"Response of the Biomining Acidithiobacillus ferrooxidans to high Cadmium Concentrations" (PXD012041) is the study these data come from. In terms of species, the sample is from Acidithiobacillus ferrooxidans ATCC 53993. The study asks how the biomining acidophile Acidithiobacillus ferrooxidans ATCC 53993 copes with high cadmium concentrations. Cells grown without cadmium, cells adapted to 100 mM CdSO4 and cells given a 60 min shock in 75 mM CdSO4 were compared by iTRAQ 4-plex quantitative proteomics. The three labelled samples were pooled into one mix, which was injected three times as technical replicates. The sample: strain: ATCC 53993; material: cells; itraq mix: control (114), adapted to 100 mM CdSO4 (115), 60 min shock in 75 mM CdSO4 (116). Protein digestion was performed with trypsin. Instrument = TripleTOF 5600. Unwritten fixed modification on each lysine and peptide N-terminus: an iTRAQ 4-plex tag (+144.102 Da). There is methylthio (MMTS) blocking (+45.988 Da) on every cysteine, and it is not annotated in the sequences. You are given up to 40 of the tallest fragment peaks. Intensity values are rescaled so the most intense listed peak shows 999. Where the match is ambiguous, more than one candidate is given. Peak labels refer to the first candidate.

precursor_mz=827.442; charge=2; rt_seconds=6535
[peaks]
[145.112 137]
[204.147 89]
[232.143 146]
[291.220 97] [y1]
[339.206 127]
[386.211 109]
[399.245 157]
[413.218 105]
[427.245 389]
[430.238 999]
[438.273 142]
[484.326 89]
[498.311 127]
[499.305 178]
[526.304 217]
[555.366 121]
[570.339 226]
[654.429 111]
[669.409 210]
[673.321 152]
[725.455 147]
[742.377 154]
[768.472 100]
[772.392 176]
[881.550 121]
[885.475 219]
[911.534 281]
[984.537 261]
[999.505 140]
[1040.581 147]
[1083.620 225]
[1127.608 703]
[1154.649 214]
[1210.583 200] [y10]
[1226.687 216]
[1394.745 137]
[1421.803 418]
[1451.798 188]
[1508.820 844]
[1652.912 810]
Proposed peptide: ISVPSMDAAEAFK, 60%; or something unlisted, 40%
Likely also present: GGPAVSEWAVAPVIR (2+, m/z 826.96): 427.245 (b4); 484.326 (y4); 654.429 (y6); 999.505 (b9); 1226.687 (y11); 1451.798 (y14)